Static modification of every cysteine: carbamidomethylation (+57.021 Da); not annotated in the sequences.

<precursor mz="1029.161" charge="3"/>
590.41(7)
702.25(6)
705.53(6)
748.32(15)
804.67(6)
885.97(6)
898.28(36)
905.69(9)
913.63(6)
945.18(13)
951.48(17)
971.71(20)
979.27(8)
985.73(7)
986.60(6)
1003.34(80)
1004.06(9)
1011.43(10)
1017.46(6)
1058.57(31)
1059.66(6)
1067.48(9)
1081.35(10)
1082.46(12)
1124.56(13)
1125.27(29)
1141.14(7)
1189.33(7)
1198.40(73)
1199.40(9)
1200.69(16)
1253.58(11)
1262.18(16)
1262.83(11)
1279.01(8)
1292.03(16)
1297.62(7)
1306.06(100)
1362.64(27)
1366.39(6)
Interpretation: AYQISQFDQPIGENGYIDIEVDGETKR
Reliability: 90%
Chemical formula: C135H205N35O48
Theoretical neutral mass: 3084.4676 Da
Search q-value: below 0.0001
Species: Staphylococcus aureus
Stretches of unproven order: A1-Y2, P10-I11, G12-N14, G15-V21, G23-R27
What each peak is:
  590.41 y5
  705.53 y6
  748.32 y13++
  898.28 y16++
  951.48 y25+++
  1003.34 y18++
  1011.43 b18-H2O++
  1067.48 y19++
  1081.35 b9
  1124.56 y20++
  1198.40 y21++
  1262.18 y22++
  1306.06 y23++
  1362.64 y24++

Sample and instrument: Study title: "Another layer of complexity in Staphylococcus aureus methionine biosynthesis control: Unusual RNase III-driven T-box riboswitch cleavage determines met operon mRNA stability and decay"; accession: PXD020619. The material is from Staphylococcus aureus subsp. aureus str. Newman. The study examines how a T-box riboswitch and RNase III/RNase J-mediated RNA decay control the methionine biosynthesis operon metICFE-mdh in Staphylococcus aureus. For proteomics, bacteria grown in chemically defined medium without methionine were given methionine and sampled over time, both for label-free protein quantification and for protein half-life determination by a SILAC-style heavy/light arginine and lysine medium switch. The digesting enzyme was trypsin. Peptides were fragmented with CID. The fragment scans are low resolution (about ±0.5 m/z).